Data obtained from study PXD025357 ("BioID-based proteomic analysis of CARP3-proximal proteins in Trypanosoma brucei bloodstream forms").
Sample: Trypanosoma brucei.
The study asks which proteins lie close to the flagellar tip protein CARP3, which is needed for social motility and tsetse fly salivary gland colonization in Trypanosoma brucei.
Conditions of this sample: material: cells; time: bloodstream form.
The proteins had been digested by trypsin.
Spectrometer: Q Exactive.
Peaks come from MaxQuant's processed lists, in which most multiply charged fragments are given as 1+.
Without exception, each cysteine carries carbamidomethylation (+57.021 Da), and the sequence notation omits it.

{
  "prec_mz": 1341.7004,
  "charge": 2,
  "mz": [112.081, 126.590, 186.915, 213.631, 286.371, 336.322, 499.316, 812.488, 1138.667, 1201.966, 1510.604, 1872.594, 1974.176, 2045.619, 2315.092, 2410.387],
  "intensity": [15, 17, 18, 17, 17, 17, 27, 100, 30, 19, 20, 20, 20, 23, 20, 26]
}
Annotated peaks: 812.488 -> y8, 1138.667 -> y12
Peptide candidates:
#1 NMAPNTFWVLEQLPGTAPPLGITSK [0.60]
Neutral mass: 2681.386 Da